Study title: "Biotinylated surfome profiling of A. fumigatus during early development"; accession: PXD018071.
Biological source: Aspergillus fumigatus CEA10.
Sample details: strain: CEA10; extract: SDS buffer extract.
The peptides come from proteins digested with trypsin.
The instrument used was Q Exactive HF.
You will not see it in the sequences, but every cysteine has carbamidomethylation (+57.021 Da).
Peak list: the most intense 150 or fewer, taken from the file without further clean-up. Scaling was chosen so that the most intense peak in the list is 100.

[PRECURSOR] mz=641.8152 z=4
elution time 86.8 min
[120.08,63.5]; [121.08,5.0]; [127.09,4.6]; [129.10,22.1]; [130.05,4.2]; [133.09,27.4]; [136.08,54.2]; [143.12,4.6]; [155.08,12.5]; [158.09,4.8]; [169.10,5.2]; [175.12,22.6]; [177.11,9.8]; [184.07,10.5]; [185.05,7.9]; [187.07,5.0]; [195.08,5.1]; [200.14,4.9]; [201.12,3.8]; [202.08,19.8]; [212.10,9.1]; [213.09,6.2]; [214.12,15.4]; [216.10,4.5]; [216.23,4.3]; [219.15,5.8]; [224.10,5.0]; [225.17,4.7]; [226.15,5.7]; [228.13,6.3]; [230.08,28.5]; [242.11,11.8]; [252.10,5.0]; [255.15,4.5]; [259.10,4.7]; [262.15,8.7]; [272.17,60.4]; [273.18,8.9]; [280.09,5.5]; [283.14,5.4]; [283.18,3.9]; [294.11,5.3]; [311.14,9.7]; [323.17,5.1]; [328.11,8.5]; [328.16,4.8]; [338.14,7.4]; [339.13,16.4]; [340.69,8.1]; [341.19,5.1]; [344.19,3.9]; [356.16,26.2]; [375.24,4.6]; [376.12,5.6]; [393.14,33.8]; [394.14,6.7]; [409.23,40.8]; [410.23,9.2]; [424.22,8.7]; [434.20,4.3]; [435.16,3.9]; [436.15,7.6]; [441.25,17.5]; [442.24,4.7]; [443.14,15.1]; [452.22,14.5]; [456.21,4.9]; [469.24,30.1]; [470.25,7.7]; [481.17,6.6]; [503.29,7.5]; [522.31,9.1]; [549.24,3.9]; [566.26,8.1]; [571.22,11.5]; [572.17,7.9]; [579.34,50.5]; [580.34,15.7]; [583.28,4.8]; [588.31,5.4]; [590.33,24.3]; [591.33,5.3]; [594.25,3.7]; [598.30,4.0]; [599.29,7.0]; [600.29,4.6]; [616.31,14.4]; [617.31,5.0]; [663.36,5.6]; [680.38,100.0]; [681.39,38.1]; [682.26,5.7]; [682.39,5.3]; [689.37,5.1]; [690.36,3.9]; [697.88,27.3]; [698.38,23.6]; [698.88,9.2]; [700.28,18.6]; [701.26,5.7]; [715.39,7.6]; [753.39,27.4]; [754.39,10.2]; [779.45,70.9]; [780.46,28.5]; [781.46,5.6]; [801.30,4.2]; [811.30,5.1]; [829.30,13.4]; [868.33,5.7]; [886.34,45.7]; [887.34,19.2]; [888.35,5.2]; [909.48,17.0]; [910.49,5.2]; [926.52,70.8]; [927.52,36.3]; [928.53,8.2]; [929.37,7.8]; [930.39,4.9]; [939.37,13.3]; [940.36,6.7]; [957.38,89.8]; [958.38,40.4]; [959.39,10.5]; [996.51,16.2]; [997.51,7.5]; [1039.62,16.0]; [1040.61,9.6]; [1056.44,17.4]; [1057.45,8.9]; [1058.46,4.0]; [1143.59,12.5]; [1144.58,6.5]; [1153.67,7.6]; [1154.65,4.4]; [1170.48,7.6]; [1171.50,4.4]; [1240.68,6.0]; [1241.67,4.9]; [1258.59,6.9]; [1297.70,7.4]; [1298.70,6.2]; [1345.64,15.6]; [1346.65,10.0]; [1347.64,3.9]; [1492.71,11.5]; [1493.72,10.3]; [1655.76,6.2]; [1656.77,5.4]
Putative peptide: KPDDDEEGAVNPGSNLFVTGIHPR
Estimated probability: 0.99
Mods: none | Molecular formula: C110H170N32O39 | Monoisotopic mass: 2563.2303 Da | Mass error: +0.5 ppm | Explained intensity: 62% | Bonds covered: 17 of 23 | From protein: Uncharacterized protein (KXV57_009229, A0A229WS26) | Location: 54-77 | Residues the ladder does not order: K1-P2, D5-E6, E7-G8, S14-L16
Matched peaks:
m/z 680.38: y6
m/z 957.38: b9
m/z 779.45: y7
m/z 926.52: y8
m/z 120.08: Imm-F
m/z 272.17: y2
m/z 579.34: y5
m/z 886.34: b8
m/z 409.23: y3
m/z 958.38: b9+i
m/z 681.39: y6+i
m/z 927.52: y8+i
m/z 469.24: int. PGSNL
m/z 780.46: y7+i
m/z 697.88: y13(2+)
m/z 356.16: int. NPGS
m/z 698.38: y13(2+)+i
m/z 175.12: y1
m/z 202.08: int. SN
m/z 887.34: b8+i
m/z 700.28: b6
m/z 1056.44: b10
m/z 580.34: y5+i
m/z 214.12: int. VN
m/z 443.14: int. PDDD
m/z 616.31: int. PGSNLF
m/z 939.37: b9-H2O
m/z 155.08: int. PG
m/z 242.11: int. PGS
m/z 184.07: int. SN-H2O
m/z 410.23: y3+i
m/z 698.88: y13(2+)+2i
m/z 212.10: int. NP
m/z 522.31: y4
m/z 273.18: y2+i
m/z 1057.45: b10+i
m/z 328.11: int. PDD
m/z 928.53: y8+2i
m/z 340.69: y6(2+)
m/z 1297.70: y12
m/z 228.13: int. NL
m/z 213.09: int. PD
m/z 1298.70: y12+i
m/z 1240.68: y11
m/z 682.26: b6-H2O
m/z 226.15: b2
m/z 868.33: b8-H2O
m/z 663.36: y6-NH3
m/z 781.46: y7+2i
m/z 682.39: y6+2i
m/z 888.35: b8+2i
m/z 323.17: b3-H2O
m/z 689.37: y13-NH3(2+)
m/z 224.10: int. PGS-H2O
m/z 617.31: int. PGSNLF+i
m/z 187.07: int. EG
m/z 121.08: Imm-F+i
m/z 1241.67: y11+i
m/z 456.21: b4
m/z 200.14: int. NL-CO
m/z 158.09: y1-NH3
m/z 259.10: int. GSN
m/z 127.09: int. PG-CO
m/z 255.15: y2-NH3
m/z 1058.46: b10+2i
m/z 435.16: b8-NH3(2+)
m/z 201.12: int. VT